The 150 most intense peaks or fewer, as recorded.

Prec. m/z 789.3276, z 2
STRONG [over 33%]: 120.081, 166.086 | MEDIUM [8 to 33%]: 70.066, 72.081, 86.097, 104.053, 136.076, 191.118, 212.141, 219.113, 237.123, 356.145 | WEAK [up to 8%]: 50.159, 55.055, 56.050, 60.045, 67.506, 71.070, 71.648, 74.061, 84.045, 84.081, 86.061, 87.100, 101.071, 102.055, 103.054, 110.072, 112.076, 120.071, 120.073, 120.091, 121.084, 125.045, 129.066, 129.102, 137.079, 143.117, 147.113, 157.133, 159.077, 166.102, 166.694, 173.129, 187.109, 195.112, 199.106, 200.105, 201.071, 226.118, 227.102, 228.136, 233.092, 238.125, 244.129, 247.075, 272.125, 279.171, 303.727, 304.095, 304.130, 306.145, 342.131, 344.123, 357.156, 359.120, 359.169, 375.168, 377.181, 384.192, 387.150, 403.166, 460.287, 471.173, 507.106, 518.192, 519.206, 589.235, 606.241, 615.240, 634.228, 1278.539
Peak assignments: 120.081 [imm(F)] | 166.086 [y(1)] | 237.123 [y(2)] | 72.081 [imm(V)] | 136.076 [imm(Y)] | 70.066 [imm(P)] | 356.145 [internal PEE] | 219.113 [y(2)-H2O] | 104.053 [imm(M)] | 247.075 [b(2)] | 227.102 [internal PE] | 518.192 [b(5)] | 102.055 [imm(E)] | 121.084 [imm(F) 13C] | 304.095 [b(3)] | 519.206 [internal PEEY] | 84.045 [imm(E-H2O)] | 159.077 [internal SA] | 387.150 [internal DGVD] | 60.045 [imm(S)] | 471.173 [internal DPEE] | 375.168 [a(4)] | 306.145 [internal SAF] | 238.125 [y(2) 13C] | 342.131 [internal DPE] | 272.125 [internal DGV] | 403.166 [b(4)] | 384.192 [y(3)] | 199.106 [internal PE-CO] | 606.241 [internal PEEYS] | 377.181 [internal SAFA] | 615.240 [b(6)] | 137.079 [imm(Y) 13C] | 71.070 [imm(P) 13C]
Putative IDs:
* MDGVDPEEYSAFAF (0.99)
PTMs: none | Monoisotopic mass: 1576.6392 Da | Intensity explained: 67% | Bonds covered: 8 of 13 | Protein match: Phenylalanine--tRNA ligase alpha subunit (pheS, A0A3F3HGZ0) | Precursor neutral mass: 1576.641 Da | Residues whose order the peaks leave open: M1-D2, E7-A11

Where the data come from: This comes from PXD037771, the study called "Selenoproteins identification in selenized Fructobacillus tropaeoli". Species: Fructobacillus tropaeoli. The sample: strain: CRL 2034; material: cell-free extract; medium: MRSf; time: 24 h growth; extract: size-exclusion chromatography selenium peak fraction, trypsin digest. Proteins were proteolysed with trypsin. These are HCD spectra acquired on Q Exactive HF.